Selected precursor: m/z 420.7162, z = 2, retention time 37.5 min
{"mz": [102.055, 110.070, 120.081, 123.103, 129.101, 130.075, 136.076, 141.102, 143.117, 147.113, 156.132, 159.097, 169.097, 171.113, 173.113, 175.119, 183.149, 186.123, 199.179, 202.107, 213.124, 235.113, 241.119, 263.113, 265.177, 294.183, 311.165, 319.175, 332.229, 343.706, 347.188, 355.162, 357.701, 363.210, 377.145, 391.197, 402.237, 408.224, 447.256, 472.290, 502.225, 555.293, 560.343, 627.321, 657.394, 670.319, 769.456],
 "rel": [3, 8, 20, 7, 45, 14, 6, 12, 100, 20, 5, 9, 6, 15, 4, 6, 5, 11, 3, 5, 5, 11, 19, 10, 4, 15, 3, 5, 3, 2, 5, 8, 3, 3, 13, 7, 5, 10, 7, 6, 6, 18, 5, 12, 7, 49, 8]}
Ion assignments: 147.113 = y1 +K, 294.183 = y2 +F, 408.224 = y3 +N, 555.293 = y4 +F, 670.319 = y5 +D, 171.113 = b2 +GL, 129.101 = y1-H2O, 391.197 = y3-NH3, 143.117 = a2, 377.145 = DFN internal, 120.081 = F immonium
Top candidate: GLDFNFK - 0.99
Chemical formula: C40H57N9O11
Mass error: +0.1 ppm
Intensity explained: 56%
Backbone bonds with an ion: 5 of 6
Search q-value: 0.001
Precursor neutral mass: 839.418 Da
Specificity: one end was not made by the enzyme
Order taken from the database: G1-L2

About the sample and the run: Protein cleavage by trypsin.